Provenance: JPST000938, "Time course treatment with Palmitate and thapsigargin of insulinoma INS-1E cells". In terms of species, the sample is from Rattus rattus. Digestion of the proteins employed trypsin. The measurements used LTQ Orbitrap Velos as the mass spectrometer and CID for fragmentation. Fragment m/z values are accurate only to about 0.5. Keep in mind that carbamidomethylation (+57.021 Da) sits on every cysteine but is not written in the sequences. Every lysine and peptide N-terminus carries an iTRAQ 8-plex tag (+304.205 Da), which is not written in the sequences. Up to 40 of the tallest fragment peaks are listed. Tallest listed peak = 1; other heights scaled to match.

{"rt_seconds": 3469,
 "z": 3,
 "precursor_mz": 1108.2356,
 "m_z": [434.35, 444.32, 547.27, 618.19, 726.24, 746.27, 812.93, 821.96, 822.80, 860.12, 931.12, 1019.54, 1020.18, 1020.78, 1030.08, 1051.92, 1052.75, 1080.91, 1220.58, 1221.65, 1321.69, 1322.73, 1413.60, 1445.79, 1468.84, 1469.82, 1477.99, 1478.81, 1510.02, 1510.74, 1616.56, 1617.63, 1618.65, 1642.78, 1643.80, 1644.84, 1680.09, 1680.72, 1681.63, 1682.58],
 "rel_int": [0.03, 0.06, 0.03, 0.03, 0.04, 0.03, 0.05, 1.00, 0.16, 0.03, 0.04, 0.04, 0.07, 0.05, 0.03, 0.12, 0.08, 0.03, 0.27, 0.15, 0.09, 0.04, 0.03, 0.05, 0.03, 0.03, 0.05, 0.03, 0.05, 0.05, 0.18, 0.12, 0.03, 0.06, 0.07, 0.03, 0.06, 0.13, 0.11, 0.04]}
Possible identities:
- ELAQNASSDTPM(+15.99)DPVTFIQTLPSDLRR 0.90
Modified residues: oxidation on M12
Elemental formula: C135[13C]7H232N39[15N]O49S
Calculated monoisotopic mass: 3321.6818 Da
Precursor mass error: +1.0 ppm
Share of listed intensity explained: 63%
Bonds covered: 8 of 26
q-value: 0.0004
Peak annotations:
434.35	b1
444.32	y3
547.27	b2
618.19	b3
746.27	b4
812.93	y14-H2O^2+
821.96	y14^2+ or y22^3+
1051.92	y18^2+
1220.58	b9
1221.65	b9 13C
1321.69	b10
1322.73	b10 13C
1642.78	y14
1643.80	y14 13C
1680.72	b13
1681.63	b13 13C